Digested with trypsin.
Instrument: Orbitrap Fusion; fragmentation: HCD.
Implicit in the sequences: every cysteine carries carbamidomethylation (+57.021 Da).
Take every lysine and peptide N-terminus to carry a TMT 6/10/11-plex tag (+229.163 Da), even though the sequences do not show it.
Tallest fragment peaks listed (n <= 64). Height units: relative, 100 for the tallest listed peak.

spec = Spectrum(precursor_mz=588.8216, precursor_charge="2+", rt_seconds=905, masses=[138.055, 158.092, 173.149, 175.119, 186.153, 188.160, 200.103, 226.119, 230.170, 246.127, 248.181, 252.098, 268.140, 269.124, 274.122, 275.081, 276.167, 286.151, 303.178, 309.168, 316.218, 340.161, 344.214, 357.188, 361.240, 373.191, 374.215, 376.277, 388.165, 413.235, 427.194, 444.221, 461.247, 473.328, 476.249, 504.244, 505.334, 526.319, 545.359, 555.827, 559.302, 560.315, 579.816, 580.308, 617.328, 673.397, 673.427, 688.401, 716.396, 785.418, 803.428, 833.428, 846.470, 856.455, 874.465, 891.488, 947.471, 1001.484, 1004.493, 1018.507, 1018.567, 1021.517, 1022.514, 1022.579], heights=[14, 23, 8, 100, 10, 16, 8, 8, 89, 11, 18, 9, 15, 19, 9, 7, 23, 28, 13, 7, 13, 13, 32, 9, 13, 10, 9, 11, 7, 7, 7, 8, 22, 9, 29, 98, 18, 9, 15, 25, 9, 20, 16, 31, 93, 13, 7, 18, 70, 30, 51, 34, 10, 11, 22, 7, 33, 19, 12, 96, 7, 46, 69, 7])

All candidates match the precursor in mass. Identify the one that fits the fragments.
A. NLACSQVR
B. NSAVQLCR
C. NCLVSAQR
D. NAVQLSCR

The answer is C.

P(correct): 99%
Fragment assignments: 175.12 = y1 | 504.24 = b2 | 617.33 = b3 | 230.17 = intact tag | 716.40 = b4 | 803.43 = b5 | 833.43 = y7 | 344.21 = b1 | 580.31 = prec-17(2+) | 785.42 = b5-18 | 476.25 = a2 | 286.15 = y2-17 | 158.09 = y1-17 | 874.47 = b6 | 461.25 = y4 | 560.32 = y5 | 688.40 = a4 | 579.82 = prec-18(2+) | 316.22 = a1 | 303.18 = y2 | 673.40 = y6 | 856.46 = b6-18 | 246.13 = int CL-28 | 373.19 = int CLV | 846.47 = a6 | 374.22 = y3 | 357.19 = y3-17 | 274.12 = int CL | 444.22 = y4-17 | 200.10 = int AQ